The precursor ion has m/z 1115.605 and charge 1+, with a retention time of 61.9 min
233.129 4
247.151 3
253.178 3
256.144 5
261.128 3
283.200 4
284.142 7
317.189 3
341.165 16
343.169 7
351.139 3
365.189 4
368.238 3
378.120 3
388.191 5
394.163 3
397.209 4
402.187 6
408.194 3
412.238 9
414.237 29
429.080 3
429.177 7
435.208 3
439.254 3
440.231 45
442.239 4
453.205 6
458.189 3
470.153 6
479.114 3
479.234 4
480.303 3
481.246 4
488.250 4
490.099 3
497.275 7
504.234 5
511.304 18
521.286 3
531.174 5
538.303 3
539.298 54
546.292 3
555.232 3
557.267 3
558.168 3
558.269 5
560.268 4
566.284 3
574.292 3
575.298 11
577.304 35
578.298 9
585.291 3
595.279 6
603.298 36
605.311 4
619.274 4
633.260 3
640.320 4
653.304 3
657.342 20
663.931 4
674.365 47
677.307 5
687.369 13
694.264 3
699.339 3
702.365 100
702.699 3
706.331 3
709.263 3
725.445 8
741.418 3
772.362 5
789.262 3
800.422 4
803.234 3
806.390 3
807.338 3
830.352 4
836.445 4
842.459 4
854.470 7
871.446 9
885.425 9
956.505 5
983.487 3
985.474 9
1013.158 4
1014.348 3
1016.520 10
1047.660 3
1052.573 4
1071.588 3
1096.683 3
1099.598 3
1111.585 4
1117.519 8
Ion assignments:
y3 +ANL 317.189
y4 +P 414.237
y5 +Y 577.304
y9 1016.520
b4 440.231
b5 +V 539.298
b6 +Y 702.365
y5-NH3 560.268
b5-H2O 521.286
a4 412.238
a5 511.304
a6 674.365
internal PWG 341.165
internal PWGVY 603.298
y5 13C 578.298
Best match: VPWGVYPANL (99%)
Molecular formula: C55H78N12O13
Calculated mass: 1114.5811 Da
Intensity explained: 52%
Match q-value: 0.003
From protein: Pumilio homolog 2 (PUM2, Q8TB72)
Position in protein: 348-357
Protein's organism: Homo sapiens

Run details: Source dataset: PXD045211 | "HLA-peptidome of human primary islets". Sample from Homo sapiens. Which protease was used? None; the peptides were measured undigested. What were the spectra measured on? timsTOF SCP.